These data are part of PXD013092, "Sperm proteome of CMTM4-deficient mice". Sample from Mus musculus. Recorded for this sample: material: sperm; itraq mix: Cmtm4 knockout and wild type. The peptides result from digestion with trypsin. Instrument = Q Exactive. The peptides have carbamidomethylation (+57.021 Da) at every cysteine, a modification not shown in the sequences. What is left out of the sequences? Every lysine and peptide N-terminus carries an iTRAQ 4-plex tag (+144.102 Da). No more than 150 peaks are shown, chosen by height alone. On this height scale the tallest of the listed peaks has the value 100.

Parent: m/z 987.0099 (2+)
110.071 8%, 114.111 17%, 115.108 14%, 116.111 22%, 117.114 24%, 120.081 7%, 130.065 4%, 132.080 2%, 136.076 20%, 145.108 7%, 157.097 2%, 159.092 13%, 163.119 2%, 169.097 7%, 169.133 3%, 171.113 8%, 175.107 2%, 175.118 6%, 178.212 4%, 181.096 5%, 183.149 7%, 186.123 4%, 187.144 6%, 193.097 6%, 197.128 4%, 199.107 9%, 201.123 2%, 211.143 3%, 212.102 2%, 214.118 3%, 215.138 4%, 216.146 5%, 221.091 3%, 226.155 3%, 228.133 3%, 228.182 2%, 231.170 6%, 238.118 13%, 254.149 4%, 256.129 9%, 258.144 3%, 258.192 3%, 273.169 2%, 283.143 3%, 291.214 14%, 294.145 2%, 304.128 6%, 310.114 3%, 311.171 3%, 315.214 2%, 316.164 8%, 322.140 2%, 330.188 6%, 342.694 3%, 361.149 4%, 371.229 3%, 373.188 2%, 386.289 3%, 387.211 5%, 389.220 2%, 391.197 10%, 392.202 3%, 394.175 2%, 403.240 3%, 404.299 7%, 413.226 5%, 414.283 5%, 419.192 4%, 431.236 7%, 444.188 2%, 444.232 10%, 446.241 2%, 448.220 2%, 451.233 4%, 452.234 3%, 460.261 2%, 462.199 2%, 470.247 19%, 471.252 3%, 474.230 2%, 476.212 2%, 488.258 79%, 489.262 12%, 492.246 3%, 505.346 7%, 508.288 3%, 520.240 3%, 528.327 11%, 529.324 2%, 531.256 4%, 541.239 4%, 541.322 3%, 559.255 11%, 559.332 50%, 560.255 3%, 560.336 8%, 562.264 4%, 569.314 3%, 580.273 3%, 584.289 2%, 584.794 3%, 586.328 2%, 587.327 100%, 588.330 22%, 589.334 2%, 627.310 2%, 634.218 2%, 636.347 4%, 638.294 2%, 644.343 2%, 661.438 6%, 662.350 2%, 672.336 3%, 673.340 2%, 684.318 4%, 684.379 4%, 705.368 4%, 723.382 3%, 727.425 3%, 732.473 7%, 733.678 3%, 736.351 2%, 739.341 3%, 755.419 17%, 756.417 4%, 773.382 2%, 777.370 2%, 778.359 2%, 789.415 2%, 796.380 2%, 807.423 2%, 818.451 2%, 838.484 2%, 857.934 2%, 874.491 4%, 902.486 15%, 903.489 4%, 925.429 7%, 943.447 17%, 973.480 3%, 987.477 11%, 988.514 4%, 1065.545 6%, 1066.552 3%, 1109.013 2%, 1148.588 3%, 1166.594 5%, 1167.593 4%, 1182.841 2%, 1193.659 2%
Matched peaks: 587.327 (b6); 488.258 (b5); 559.332 (a6); 117.114 (reporter); 116.111 (reporter); 588.330 (b6 isotope); 136.076 (immonium Y); 470.247 (b5-18); 114.111 (reporter); 755.419 (b8); 902.486 (b9); 115.108 (reporter); 238.118 (PTG-18 internal); 489.262 (b5 isotope); 199.107 (TP internal); 256.129 (PTG internal); 560.336 (a6 isotope); 171.113 (TP-28 internal); 316.164 (PAF internal); 120.081 (immonium F); 431.236 (b4); 145.108 (whole tag); 169.097 (PA internal); 330.188 (b3); 304.128 (TGY-18 internal); 187.144 (TL-28 internal); 1065.545 (b10); 193.097 (GY-28 internal); 231.170 (y2); 1166.594 (b11); 181.096 (TP-18 internal); 413.226 (b4-18); 216.146 (b1); 756.417 (b8 isotope); 874.491 (a9); 197.128 (VP internal); 684.379 (b7); 903.489 (b9 isotope); 1167.593 (b11 isotope); 254.149 (GVP internal); 419.192 (PTGY internal); 215.138 (TL internal); 471.252 (b5-18 isotope); 371.229 (y4-18); 1148.588 (b11-18); 727.425 (a8); 258.144 (TGV internal); 569.314 (b6-18); 221.091 (GY internal); 403.240 (a4); 580.273 (PAFYT internal); 169.133 (VP-28 internal); 1066.552 (b10 isotope); 476.212 (PTGYG internal); 807.423 (y8); 789.415 (y8-18); 589.334 (b6 2nd isotope); 273.169 (b2); 157.097 (GV internal); 322.140 (TGY internal); 460.261 (a5)
Hits:
* AGGTGVPAFYTPTGYGTLV (prob. 99%)
Mods: only the fixed ones
Precursor mass error: -0.6 ppm
Backbone bonds with an ion: 12 of 18
Organism: Mus musculus
Neutral mass: 1972.005 Da
Order not fixed by the main ion series: P12-T17, L18-V19